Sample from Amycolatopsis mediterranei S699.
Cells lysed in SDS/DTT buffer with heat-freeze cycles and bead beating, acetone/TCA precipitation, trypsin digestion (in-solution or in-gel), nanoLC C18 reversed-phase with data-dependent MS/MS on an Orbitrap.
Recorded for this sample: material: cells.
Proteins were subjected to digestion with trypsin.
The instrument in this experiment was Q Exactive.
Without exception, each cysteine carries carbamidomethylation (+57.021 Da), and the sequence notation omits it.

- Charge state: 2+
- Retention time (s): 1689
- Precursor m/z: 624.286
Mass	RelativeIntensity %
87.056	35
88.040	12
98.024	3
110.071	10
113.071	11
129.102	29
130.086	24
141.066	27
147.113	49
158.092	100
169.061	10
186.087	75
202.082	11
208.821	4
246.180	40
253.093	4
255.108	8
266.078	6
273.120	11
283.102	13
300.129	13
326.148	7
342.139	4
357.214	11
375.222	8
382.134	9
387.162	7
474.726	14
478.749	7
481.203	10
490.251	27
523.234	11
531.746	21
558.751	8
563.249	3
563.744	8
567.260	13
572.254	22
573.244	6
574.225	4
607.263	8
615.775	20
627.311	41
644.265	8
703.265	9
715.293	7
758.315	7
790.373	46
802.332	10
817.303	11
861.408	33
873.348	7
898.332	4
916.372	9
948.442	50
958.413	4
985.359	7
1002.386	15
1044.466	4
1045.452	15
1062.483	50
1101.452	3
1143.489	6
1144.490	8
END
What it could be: {"NANSAYHDEVK": 0.99}
Modifications: none | Monoisotopic mass: 1246.5578 Da | Bond coverage: 10 of 10 | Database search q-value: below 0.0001
Annotation:
87.056 a1
88.040 D immonium
110.071 H immonium
129.102 y1-H2O
130.086 y1-NH3
147.113 y1
158.092 a2
169.061 b2-NH3
186.087 b2
202.082 internal NS
246.180 y2
253.093 internal HD
255.108 internal ANS-H2O
273.120 internal ANS
283.102 b3-NH3
300.129 b3
357.214 y3-H2O
375.222 y3
382.134 internal HDE
387.162 b4
474.726 y8^2+
481.203 internal HDEV
490.251 y4
523.234 y9-NH3^2+
531.746 y9^2+
558.751 y10-NH3^2+
567.260 y10^2+
615.775 precursor-NH3^2+
627.311 y5
758.315 b7
790.373 y6
861.408 y7
873.348 b8
948.442 y8
985.359 b9-NH3
1002.386 b9
1044.466 y9-H2O
1045.452 y9-NH3
1062.483 y9
1101.452 b10